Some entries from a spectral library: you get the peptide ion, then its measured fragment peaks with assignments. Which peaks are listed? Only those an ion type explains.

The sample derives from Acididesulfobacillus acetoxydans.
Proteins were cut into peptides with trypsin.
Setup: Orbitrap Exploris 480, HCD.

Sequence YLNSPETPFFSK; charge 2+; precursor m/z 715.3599
120.082 <9>[imm(F)]  129.103 <26>[y1-H2O+]  130.087 <5>[y1-NH3+]  136.076 <100>[imm(Y)]  147.114 <7>[y1+]  174.088 <8>[int(NS-CO)]  202.083 <12>[int(NS)]  227.105 <4>[int(PE)]
228.135 <7>[int(LN)]  234.145 <14>[y2+]  249.161 <92>[a2+]  277.156 <39>[b2+]  315.169 <4>[int(LNS)]  328.149 <9>[int(PET)]  381.214 <10>[y3+]  391.198 <18>[b3+]
460.224 <4>[b4-H2O+]  467.733 <6>[y8-H2O++]  476.743 <19>[y8++]  478.233 <7>[b4+]  479.229 <4>[int(PFFS)]  625.336 <59>[y5+]  719.344 <5>[int(PETPFF)]  726.383 <21>[y6+]
837.410 <5>[y7-H2O+]  855.425 <11>[y7+]  934.464 <6>[y8-H2O+]  952.482 <94>[y8+]  1021.509 <6>[y9-H2O+]  1039.509 <33>[y9+]  1135.537 <5>[y10-H2O+]  1153.560 <49>[y10+]
1266.653 <4>[y11+]
Confidence in the match: near certain